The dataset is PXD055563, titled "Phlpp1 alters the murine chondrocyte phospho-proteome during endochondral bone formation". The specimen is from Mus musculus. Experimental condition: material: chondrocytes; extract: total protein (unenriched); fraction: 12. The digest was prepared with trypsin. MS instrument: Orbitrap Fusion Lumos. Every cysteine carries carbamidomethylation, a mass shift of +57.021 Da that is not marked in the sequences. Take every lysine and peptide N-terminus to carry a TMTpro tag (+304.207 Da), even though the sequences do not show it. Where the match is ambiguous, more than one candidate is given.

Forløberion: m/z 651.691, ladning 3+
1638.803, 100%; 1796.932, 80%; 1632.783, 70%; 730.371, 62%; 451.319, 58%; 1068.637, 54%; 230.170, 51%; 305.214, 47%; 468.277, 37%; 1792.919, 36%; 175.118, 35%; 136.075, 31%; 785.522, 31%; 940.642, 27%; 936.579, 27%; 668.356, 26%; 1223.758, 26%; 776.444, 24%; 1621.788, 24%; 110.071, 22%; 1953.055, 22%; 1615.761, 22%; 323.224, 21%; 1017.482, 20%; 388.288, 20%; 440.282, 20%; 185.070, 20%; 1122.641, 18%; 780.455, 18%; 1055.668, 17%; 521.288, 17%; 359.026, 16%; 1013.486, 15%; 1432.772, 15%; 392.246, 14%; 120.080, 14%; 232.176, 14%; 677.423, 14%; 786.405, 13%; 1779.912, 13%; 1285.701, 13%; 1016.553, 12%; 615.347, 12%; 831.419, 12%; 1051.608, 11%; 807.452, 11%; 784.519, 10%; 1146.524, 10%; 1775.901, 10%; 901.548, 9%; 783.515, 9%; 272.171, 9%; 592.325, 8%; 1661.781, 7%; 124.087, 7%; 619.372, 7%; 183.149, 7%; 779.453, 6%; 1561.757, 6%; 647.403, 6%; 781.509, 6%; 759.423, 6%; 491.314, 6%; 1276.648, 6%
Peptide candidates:
- SEFYADEISKR - 99%
Modifications: only the fixed ones
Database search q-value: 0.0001
Observed mass: 1952.051 Da
Marked peaks:
Imm-F	120.080
Imm-Y	136.075
y1	175.118
intact tag	305.214
b1	392.246
b2	521.288
b3	668.356
y3-NH3	677.423
b4	831.419
y5	936.579
b6	1017.482
y6	1051.608
y7	1122.641
b7	1146.524
y8	1285.701
y9	1432.772
prec	1953.055